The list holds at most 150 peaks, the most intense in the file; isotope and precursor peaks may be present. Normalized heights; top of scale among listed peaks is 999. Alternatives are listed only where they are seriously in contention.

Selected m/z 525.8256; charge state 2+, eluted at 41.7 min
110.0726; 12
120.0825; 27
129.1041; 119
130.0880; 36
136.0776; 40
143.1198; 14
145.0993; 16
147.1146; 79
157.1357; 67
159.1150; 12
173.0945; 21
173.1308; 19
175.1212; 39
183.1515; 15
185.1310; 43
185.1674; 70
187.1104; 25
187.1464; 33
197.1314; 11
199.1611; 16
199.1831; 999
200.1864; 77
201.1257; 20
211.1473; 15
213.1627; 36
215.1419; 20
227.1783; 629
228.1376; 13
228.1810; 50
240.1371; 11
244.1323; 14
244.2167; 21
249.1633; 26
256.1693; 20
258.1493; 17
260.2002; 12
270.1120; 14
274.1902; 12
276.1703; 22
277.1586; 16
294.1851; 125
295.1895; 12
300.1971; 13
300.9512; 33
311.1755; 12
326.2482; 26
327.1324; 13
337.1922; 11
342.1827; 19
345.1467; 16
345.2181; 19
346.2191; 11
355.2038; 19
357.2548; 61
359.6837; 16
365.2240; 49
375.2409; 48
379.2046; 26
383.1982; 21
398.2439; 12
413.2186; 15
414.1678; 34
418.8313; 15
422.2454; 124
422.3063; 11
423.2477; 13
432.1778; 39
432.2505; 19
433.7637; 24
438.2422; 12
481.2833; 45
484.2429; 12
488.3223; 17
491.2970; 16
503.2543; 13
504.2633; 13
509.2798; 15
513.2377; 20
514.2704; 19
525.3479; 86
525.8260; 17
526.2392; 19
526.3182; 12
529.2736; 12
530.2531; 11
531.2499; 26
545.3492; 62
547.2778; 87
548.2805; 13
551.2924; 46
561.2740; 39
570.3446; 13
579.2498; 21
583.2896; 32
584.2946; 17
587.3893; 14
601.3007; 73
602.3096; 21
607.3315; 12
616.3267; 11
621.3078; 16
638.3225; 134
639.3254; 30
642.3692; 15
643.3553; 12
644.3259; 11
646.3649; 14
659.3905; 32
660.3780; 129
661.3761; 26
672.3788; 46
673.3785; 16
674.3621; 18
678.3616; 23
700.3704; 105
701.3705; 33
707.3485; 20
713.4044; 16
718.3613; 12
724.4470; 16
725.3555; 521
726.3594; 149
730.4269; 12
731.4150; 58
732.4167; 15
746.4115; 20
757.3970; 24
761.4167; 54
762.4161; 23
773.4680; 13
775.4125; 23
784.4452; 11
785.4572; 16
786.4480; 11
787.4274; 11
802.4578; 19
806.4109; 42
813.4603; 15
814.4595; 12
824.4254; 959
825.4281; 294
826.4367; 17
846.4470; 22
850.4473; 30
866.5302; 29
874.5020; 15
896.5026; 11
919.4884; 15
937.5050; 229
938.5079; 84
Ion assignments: [(110.0726, "imm. H"), (129.1041, "y1-H2O"), (130.0880, "y1-NH3"), (147.1146, "y1"), (157.1357, "a2"), (185.1310, "b2"), (256.1693, "b3"), (260.2002, "y2"), (398.2439, "y7²⁺"), (433.7637, "y8²⁺"), (525.8260, "p²⁺"), (587.3893, "y5"), (678.3616, "b7"), (724.4470, "y6")]
Proposed peptides:
- ALAAHVDILK (good)
Chemical formula: C48H83N13O13; Calculated mass: 1049.6233 Da; Error: +12.7 ppm; Bonds covered: 7 of 9; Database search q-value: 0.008; From protein: Uncharacterized protein (RAK27_16200, A0AAW9K6F8); Protein positions: 20-29; Organism: Carnobacterium maltaromaticum; Residues the ladder does not order: A1-L2, V6-D7
Likely interfering peptide: ILVSSEGAFK (2+), giving b2 227.1783, y2 294.1851, b3 326.2482, y3 365.2240, y4 422.2454, y5 551.2924, y6 638.3225, y7 725.3555, y8 824.4254, y9 937.5050

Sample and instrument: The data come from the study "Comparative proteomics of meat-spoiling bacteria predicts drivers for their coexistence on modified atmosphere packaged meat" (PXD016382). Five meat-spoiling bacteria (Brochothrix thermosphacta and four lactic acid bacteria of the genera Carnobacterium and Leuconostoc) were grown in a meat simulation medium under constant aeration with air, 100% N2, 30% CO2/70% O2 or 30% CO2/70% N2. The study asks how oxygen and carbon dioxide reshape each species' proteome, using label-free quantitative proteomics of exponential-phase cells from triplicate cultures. Cleavage enzyme: trypsin. Fragmentation: HCD; instrument: Q Exactive HF-X.